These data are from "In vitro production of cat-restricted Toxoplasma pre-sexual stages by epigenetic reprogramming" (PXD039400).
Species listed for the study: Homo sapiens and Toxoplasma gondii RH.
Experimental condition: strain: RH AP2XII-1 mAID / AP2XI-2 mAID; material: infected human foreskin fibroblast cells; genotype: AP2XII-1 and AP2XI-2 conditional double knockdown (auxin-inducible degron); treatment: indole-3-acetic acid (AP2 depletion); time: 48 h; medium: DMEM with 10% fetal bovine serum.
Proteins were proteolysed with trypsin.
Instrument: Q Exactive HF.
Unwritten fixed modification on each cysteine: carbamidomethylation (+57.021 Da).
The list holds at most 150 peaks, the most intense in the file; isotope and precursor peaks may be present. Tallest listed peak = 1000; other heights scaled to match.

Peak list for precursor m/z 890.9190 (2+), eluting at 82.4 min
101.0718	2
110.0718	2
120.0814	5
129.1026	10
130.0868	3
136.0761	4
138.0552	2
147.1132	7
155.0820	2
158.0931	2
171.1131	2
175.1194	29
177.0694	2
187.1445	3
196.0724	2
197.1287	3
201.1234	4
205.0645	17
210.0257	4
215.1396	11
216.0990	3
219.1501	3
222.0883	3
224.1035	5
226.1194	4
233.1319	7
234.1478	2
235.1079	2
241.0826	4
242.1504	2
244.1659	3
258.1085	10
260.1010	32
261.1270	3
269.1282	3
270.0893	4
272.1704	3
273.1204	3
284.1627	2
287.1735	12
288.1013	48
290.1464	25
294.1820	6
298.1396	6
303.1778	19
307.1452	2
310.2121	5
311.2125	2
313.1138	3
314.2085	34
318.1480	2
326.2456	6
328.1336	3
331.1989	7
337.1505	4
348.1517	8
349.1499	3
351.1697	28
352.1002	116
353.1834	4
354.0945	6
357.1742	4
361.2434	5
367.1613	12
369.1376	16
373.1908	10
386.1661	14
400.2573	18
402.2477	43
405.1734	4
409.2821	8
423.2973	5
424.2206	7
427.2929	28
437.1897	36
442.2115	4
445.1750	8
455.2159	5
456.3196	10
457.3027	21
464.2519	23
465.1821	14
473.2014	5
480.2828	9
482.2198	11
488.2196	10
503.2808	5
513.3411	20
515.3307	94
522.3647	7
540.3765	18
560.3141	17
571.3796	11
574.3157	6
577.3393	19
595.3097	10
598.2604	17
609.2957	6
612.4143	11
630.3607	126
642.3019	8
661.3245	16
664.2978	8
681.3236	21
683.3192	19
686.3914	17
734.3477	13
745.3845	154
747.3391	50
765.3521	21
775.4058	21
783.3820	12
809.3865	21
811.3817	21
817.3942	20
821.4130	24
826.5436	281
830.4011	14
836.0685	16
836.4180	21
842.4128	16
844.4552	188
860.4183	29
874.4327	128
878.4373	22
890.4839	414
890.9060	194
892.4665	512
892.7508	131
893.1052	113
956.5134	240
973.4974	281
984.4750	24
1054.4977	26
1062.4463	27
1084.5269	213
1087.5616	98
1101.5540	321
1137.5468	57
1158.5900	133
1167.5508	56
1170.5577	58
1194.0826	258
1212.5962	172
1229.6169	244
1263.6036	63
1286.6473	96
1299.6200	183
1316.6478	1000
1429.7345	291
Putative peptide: M(+15.99)GM(+15.99)ISQQEVDDIVQR (99%)
Matched intensity: 48%
Bond coverage: 14 of 14
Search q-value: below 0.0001
Residues whose order the peaks leave open: none
Peak assignments:
imm(Q): 101.0718
y1-NH3: 158.0931
y1: 175.1194
a2: 177.0694
internal IS: 201.1234
b2: 205.0645
internal SQ: 216.0990
internal M(+15.99)I-CO: 233.1319
internal QE: 258.1085
internal M(+15.99)I: 261.1270
b3-CH4SO: 288.1013
y2: 303.1778
internal GM(+15.99)I: 318.1480
b3: 352.1002
internal QQE: 386.1661
y3: 402.2477
a4: 437.1897
b4: 465.1821
internal SQQE: 473.2014
b5-CH4SO: 488.2196
y4: 515.3307
y5: 630.3607
y6: 745.3845
y14++: 817.3942
y7: 844.4552
y8: 973.4974
y9-NH3: 1084.5269
y9: 1101.5540
y10-NH3: 1212.5962
y10: 1229.6169
y11-NH3: 1299.6200
y11: 1316.6478
y12: 1429.7345